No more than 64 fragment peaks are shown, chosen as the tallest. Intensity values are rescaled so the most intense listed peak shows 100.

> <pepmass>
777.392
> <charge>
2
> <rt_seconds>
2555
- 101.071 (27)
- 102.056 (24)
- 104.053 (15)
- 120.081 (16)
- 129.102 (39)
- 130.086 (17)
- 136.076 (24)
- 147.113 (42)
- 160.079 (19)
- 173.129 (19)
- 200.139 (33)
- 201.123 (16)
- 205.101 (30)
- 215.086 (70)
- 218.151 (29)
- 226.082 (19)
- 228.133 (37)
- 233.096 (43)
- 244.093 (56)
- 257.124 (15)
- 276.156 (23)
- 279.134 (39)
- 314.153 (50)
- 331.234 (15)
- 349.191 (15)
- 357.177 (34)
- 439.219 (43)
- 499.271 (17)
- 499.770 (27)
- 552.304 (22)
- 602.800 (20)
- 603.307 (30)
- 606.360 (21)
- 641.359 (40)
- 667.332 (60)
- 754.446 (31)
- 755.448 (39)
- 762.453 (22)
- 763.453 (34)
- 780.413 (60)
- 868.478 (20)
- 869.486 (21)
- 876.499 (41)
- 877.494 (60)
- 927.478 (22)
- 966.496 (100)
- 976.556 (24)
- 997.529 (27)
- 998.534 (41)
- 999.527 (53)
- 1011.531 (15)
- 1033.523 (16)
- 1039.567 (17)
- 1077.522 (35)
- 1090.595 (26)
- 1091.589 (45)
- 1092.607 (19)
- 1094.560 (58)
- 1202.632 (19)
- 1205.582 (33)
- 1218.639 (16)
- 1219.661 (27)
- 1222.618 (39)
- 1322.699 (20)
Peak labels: 147.113: y1+, 276.156: y2+, 439.219: y3+, 552.304: y4+, 667.332: y5+, 780.413: y6+, 966.496: y7+, 1094.560: y8+, 1222.618: y9+, 233.096: b2+, 129.102: y1-H2O+, 130.086: y1-NH3+, 1077.522: y8-NH3+, 1205.582: y9-NH3+, 602.800: y9-H2O++, 215.086: b2-H2O+, 314.153: b3-H2O+, 205.101: a2+, 173.129: internal TV-CO, 201.123: internal TV, 257.124: internal QQ, 101.071: immonium Q, 102.056: immonium E, 104.053: immonium M, 136.076: immonium Y, 603.307: y9-H2O++ iso1
Suggested sequence: MTVQQWIDLYEK (very high)
Calculated monoisotopic mass: 1552.7596 Da | Intensity explained: 47% | Bonds covered: 10 of 11 | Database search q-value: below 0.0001 | Source protein: YdhG-like domain-containing protein (Celly_1756, F0RBF8) | Position in protein: 136-147 | Measured neutral mass: 1552.769 Da | Stretches of unproven order: M1-T2
Probable co-eluting peptide: NLKGDLLNELQDVNGVQFLAK (3+), giving 218.151: y2+, 228.133: b2+, 331.234: y3+, 606.360: y5+, 641.359: b6+, 754.446: b7+, 762.453: y7+, 876.499: y8+, 997.529: b9+, 1090.595: y10+

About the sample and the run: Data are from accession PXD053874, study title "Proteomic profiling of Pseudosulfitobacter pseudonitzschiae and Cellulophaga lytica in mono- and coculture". Species in the dataset: Cellulophaga lytica and Pseudosulfitobacter pseudonitzschiae. Experimental condition: material: cells from agar colonies; medium: RMAR agar (1.2% agar). Digest: trypsin. Which instrument and fragmentation? Orbitrap Exploris 480 and HCD.